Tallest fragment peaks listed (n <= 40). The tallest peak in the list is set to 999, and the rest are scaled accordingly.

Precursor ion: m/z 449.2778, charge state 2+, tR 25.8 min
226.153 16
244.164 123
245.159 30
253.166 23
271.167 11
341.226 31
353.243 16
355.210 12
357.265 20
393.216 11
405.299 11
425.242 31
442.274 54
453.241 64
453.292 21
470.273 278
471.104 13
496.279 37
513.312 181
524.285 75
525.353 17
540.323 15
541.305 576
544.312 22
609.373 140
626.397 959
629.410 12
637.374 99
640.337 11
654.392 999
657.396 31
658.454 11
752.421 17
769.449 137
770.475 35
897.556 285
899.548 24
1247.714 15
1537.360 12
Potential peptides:
* RLAEALPK | very likely
Modified residues: none | Monoisotopic mass: 896.5444 Da | Backbone bonds with an ion: 4 of 7 | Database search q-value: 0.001 | Observed mass: 896.541 Da
Labelled peaks:
m/z 654.392: b6
m/z 626.397: a6
m/z 541.305: b5
m/z 470.273: b4
m/z 513.312: a5
m/z 244.164: y2
m/z 637.374: b6-NH3
m/z 524.285: b5-NH3
m/z 453.241: b4-NH3
m/z 442.274: a4
m/z 341.226: b3
m/z 253.166: b2-NH3
m/z 226.153: y2-H2O

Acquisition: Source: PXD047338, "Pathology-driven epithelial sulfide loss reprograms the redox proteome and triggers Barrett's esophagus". The sample was prepared from Homo sapiens. Recorded for this sample: material: esophageal biopsy. Protease for the digest: trypsin. The mass spectrometer was timsTOF Pro 2.